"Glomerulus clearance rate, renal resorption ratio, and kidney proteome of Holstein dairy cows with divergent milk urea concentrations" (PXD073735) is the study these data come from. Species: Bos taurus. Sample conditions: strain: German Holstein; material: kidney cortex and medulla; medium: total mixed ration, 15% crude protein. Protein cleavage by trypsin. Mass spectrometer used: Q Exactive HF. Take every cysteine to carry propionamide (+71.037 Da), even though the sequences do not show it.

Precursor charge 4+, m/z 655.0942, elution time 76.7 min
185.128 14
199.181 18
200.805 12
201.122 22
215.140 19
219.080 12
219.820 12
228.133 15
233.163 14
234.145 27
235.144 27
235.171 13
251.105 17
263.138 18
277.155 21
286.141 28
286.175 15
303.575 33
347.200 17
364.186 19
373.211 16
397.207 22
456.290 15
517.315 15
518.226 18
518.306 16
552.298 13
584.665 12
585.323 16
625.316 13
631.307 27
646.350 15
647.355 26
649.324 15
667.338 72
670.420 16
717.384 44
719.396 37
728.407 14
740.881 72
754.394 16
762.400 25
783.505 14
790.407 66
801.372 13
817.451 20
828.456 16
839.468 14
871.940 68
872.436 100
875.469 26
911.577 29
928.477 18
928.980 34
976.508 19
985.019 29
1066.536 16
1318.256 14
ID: LGDLSYLIYVFPDRPKDEVYSK
Chance of being right: 0.99
Formula: C123H185N27O36
Calculated mass: 2616.3476 Da
Precursor mass error: +0.1 ppm
Share of listed intensity explained: 51%
Backbone bonds with an ion: 12 of 21
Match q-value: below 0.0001
Order not shown by the fragments: L1-D3, L4-S5, P12-P15, K16-D17, E18-V19, S21-K22
Matched peaks:
185.128 14 ?
199.181 18 ?
200.805 12 ?
201.122 22 ?
215.140 19 ?
219.080 12 ?
219.820 12 ?
228.133 15 ?
233.163 14 ?
234.145 27 y2
235.144 27 ?
235.171 13 ?
251.105 17 ?
263.138 18 ?
277.155 21 ?
286.141 28 b3
286.175 15 ?
303.575 33 ?
347.200 17 ?
364.186 19 internal LSY
373.211 16 ?
397.207 22 y3
456.290 15 ?
517.315 15 ?
518.226 18 ?
518.306 16 ?
552.298 13 y9-18^2
584.665 12 ?
585.323 16 ?
625.316 13 y5
631.307 27 b6-18
646.350 15 ?
647.355 26 ?
649.324 15 b6
667.338 72 y11^2
670.420 16 ?
717.384 44 ?
719.396 37 ?
728.407 14 ?
740.881 72 y12^2
754.394 16 ?
762.400 25 b7
783.505 14 ?
790.407 66 y13^2
801.372 13 ?
817.451 20 ?
828.456 16 ?
839.468 14 ?
871.940 68 y14^2
872.436 100 y14^2 isotope
875.469 26 b15^2
911.577 29 ?
928.477 18 y15^2
928.980 34 y15^2 isotope
976.508 19 y16-17^2
985.019 29 y16^2
1066.536 16 y17^2
1318.256 14 ?
Another precursor seems to contribute: ALTLGALTLPLAR, charge 2, m/z 655.41; its peaks: b2 185.128; b3 286.175; y4 456.290; y6 670.420; y7 783.505